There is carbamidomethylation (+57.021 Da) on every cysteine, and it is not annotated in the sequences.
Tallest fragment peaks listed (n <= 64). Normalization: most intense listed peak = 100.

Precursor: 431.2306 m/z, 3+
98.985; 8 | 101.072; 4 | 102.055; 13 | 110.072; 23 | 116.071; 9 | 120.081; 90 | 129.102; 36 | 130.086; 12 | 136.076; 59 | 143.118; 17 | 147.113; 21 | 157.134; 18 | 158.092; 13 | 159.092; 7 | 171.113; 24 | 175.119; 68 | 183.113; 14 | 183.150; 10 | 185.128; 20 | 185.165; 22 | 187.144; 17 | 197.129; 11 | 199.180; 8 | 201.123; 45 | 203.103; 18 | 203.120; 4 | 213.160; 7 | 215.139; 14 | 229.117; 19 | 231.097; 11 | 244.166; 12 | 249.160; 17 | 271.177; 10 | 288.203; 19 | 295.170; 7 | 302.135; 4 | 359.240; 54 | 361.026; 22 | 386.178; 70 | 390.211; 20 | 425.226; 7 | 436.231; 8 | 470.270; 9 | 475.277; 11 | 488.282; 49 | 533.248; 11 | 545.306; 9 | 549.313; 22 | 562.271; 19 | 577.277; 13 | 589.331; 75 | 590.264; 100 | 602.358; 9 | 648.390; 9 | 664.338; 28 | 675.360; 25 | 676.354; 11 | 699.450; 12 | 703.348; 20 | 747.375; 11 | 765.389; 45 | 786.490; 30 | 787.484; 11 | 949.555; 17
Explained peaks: imm. E (102.055); imm. F (120.081); internal GL-CO (143.118); internal AL-CO (157.134); y1-NH3 (158.092); internal GL (171.113); y1 (175.119); internal AL (185.128); internal LT-CO (187.144); internal LT-H2O (197.129); internal TE-CO (203.103); internal LT (215.139); internal TE (231.097); y2-NH3 (271.177); y2 (288.203); y5 2+ (295.170); internal TEA (302.135); y3 (359.240); b4 (386.178); p-H2O 3+ (425.226); y4-H2O (470.270); y4 (488.282); b5 (533.248); a6 (562.271); y5 (589.331); b6 (590.264); a7 (675.360); b7 (703.348)
Match: RGGDFGLTEALR
Conf.: secure, 99%
Alternative assignments: none
PTMs: none
Formula: C55H90N18O18
Backbone bonds with an ion: 8 of 11
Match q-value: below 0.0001
Order taken from the database: R1-D4

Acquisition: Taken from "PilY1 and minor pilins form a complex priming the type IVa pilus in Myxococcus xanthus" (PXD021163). In terms of species, the sample is from Myxococcus xanthus DK 1622. Protein digestion was performed with trypsin. Measurements were performed with Q Exactive as the instrument.